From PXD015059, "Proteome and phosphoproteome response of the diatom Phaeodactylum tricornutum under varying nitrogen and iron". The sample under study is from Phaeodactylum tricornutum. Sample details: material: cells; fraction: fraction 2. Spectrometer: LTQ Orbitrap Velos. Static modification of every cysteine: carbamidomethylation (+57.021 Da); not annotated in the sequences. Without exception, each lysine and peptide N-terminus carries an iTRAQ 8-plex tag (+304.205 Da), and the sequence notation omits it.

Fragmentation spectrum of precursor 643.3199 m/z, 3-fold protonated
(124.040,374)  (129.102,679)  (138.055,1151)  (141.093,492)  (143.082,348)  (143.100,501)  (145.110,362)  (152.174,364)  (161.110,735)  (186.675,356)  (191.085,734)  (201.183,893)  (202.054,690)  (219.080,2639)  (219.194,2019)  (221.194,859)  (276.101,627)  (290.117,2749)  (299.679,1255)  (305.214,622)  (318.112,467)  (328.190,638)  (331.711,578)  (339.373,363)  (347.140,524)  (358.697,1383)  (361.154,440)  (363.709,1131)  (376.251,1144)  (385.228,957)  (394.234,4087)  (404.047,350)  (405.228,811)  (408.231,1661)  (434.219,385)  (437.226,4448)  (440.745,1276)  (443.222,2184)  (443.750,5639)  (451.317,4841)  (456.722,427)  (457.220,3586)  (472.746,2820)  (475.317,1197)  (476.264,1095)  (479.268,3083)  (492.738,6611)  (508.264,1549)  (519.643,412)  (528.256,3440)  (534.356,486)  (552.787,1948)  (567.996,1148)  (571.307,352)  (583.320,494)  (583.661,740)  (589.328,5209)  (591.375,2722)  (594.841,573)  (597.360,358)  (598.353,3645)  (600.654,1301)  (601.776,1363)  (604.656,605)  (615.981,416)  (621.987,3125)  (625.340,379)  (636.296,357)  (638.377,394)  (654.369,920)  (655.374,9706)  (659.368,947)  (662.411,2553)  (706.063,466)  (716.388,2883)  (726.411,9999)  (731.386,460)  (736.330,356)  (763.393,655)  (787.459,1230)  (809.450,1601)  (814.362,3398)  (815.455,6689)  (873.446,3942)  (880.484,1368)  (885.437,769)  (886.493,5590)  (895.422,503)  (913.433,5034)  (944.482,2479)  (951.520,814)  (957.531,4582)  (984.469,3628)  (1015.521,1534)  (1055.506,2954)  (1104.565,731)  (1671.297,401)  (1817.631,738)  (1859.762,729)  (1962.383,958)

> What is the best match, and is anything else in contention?
AVS[Phospho]DGVAAM[Oxidation]AGM[Oxidation]K
ID confidence: 0.99

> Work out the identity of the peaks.
m/z 451.317: y1
m/z 598.353: y2
m/z 299.679: y2²⁺
m/z 655.374: y3
m/z 328.190: y3²⁺
m/z 726.411: y4
m/z 363.709: y4²⁺
m/z 873.446: y5
m/z 437.226: y5²⁺
m/z 944.482: y6
m/z 472.746: y6²⁺
m/z 1015.521: y7
m/z 508.264: y7²⁺
m/z 376.251: b1
m/z 475.317: b2
m/z 814.362: b5
m/z 913.433: b6
m/z 984.469: b7
m/z 1055.506: b8
m/z 534.356: y2-CH4SO
m/z 591.375: y3-CH4SO
m/z 662.411: y4-CH4SO
m/z 331.711: y4-CH4SO²⁺
m/z 809.450: y5-CH4SO
m/z 405.228: y5-CH4SO²⁺
m/z 880.484: y6-CH4SO
m/z 440.745: y6-CH4SO²⁺
m/z 951.520: y7-CH4SO
m/z 476.264: y7-CH4SO²⁺
m/z 659.368: b4-H3PO4
m/z 716.388: b5-H3PO4
m/z 815.455: b6-H3PO4
m/z 895.422: b6-H2O
m/z 886.493: b7-H3PO4
m/z 957.531: b8-H3PO4
m/z 1104.565: b9-H3PO4
m/z 885.437: a6
m/z 621.987: p-CH4SO³⁺
m/z 143.082: int AA
m/z 191.085: int AM[Oxidation]-CO
m/z 219.080: int AM[Oxidation]
m/z 276.101: int M[Oxidation]AG
m/z 290.117: int AAM[Oxidation]
m/z 347.140: int AM[Oxidation]AG
m/z 361.154: int AAM[Oxidation]A
m/z 305.214: intact tag

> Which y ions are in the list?
y1, y2, y3, y4, y5, y6 and y7.

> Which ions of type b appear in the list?
b1, b2, b5, b6, b7 and b8.